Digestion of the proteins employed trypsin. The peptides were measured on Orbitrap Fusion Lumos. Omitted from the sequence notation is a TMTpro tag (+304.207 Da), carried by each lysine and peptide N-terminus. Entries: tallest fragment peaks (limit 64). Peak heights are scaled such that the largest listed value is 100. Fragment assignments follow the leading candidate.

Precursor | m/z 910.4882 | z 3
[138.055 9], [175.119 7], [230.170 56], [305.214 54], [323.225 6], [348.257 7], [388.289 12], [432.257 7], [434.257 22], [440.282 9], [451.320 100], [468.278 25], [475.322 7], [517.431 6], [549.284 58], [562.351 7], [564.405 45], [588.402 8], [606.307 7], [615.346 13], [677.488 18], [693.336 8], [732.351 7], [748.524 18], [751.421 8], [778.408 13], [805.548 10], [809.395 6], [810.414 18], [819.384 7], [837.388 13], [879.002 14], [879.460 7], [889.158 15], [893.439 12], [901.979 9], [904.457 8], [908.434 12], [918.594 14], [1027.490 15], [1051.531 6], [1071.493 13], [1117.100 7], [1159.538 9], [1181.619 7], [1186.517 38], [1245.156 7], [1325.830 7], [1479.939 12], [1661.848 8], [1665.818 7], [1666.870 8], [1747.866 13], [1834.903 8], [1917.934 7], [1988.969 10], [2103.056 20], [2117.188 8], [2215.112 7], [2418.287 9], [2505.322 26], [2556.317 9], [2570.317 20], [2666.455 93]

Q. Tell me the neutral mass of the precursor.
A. The neutral mass is 2728.443 Da, from (m/z − 1.00728) × 3.

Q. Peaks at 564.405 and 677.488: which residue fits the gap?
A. Delta = 113.083; match: leucine or isoleucine (L/I) (residue mass 113.084).

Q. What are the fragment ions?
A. 451.320 (y1), 564.405 (y2), 677.488 (y3), 748.524 (y4), 434.257 (b1), 549.284 (b2), 606.307 (b3), 693.336 (b4), 837.388 (b6), 908.434 (b7), 1071.493 (b8), 1186.517 (b9), 1747.866 (b11), 1834.903 (b12), 918.594 (y6-CH4SO), 1479.939 (y8-CH4SO), 2117.188 (y15-CH4SO), 732.351 (b5-H2O), 819.384 (b6-H2O), 1917.934 (b13-CH4SO), 1988.969 (b14-CH4SO), 809.395 (a6), 889.158 (precursor-CH4SO 3+), 305.214 (tag ion)

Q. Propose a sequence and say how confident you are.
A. EDGSGSAYDKESM[+15.9949]AIIK
How sure: very strong, 99%
Could also be: nothing close

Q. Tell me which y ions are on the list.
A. y1, y2, y3 and y4.

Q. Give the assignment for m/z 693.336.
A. The peak at m/z 693.336 is b4: the first 4 residues (EDGS), charge 1+.

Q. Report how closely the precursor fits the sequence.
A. The theoretical m/z is 910.4876, which gives an error of +0.6 ppm.

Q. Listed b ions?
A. b1, b2, b3, b4, b6, b7, b8, b9, b11 and b12.